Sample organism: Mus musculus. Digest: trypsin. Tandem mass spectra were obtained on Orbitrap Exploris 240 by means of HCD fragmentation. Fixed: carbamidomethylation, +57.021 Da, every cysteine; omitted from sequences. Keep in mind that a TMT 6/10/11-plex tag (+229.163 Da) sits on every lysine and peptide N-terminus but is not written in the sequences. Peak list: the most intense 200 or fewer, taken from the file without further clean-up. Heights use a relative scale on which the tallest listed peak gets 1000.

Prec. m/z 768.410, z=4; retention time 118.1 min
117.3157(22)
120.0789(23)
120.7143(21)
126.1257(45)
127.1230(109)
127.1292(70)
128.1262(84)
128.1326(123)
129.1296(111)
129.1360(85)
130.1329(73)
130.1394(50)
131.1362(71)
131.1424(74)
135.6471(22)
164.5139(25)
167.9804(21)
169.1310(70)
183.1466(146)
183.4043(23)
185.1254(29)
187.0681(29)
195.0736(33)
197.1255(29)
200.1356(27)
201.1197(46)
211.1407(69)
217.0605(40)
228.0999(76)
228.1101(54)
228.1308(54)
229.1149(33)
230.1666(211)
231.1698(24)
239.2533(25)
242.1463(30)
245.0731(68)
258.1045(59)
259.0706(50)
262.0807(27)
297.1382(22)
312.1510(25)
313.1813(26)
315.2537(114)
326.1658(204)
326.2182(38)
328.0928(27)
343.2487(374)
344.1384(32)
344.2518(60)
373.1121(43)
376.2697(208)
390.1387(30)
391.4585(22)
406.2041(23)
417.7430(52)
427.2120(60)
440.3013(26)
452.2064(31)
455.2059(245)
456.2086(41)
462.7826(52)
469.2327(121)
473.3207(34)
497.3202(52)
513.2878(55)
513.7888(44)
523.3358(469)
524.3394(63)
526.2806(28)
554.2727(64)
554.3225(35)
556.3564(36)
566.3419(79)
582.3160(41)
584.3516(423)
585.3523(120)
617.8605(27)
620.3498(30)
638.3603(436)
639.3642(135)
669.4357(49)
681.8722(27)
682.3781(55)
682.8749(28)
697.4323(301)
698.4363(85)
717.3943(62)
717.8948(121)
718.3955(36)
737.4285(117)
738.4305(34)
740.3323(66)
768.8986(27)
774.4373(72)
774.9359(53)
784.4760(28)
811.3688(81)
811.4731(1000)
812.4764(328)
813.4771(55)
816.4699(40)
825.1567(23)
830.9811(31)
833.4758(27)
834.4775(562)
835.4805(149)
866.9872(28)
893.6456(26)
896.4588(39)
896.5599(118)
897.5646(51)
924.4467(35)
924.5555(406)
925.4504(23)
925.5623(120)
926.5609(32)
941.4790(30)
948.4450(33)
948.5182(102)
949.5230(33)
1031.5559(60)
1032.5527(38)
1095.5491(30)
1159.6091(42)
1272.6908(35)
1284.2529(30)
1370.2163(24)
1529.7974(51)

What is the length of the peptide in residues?
The peptide has 24 residues.

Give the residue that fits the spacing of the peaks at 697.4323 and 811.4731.
The separation is 114.0408, consistent with asparagine (N) at residue mass 114.0429.

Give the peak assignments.
376.2697 is y1 +K, 523.3358 is y2 +F, 638.3603 is y3 +D, 737.4285 is y4 +V, 834.4775 is y5 +P, 417.7430 is y5²⁺, 948.5182 is y6 +N, 1095.5491 is y7 +M[Oxidation], 343.2487 is b1 +I, 440.3013 is b2 +P, 497.3202 is b3 +G, 584.3516 is b4 +S, 697.4323 is b5 +I, 811.4731 is b6 +N, 924.5555 is b7 +I, 620.3498 is y3-H2O, 816.4699 is y5-H2O, 1031.5559 is y7-CH4SO, 1159.6091 is y8-CH4SO, 1272.6908 is y9-CH4SO, 1529.7974 is y12-CH4SO, 566.3419 is b4-H2O, 315.2537 is a1, 556.3564 is a4, 669.4357 is a5, 896.5599 is a7, 169.1310 is int. PV-CO, 183.1466 is int. IP-CO, 185.1254 is int. AL, 187.0681 is int. GE, 197.1255 is int. PV, 200.1356 is int. IN-CO, 201.1197 is int. SI, 211.1407 is int. IP, 228.1308 is int. IN, 229.1149 is int. LD, 242.1463 is int. LQ, 245.0731 is int. DE, 258.1045 is int. GEA, 262.0807 is int. M[Oxidation]N, 312.1510 is int. PVD, 313.1813 is int. ALQ, 326.1658 is int. PLD, 344.1384 is int. DEV, 390.1387 is int. QM[Oxidation]N, 455.2059 is int. PLDE, 469.2327 is int. PGSIN, 554.2727 is int. PLDEV, 582.3160 is int. PGSINI, 120.0789 is imm(F), 230.1666 is tag ion, 126.1257 is reporter ion, 127.1230 is reporter ion, 127.1292 is reporter ion, 128.1262 is reporter ion, 128.1326 is reporter ion, 129.1296 is reporter ion, 129.1360 is reporter ion, 130.1329 is reporter ion, 130.1394 is reporter ion, 131.1362 is reporter ion, 131.1424 is reporter ion, 231.1698 is tag ion+i, 344.2518 is b1+i, 456.2086 is int. PLDE+i, 524.3394 is y2+i, 585.3523 is b4+i, 639.3642 is y3+i, 698.4363 is b5+i, 738.4305 is y4+i, 812.4764 is b6+i, 813.4771 is b6+2i, 835.4805 is y5+i, 897.5646 is a7+i, 925.5623 is b7+i, 926.5609 is b7+2i, 949.5230 is y6+i, 1032.5527 is y7-CH4SO+i

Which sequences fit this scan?
IPGSINIPLDEVGEALQM[Oxidation]NPVDFK, probability 99%

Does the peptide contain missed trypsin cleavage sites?
No missed sites.

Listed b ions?
b1, b2, b3, b4, b5, b6 and b7.

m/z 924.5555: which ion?
The peak at m/z 924.5555 is b7: the first 7 residues (IPGSINI), charge 1+.

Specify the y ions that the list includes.
y1, y2, y3, y4, y5, y6 and y7.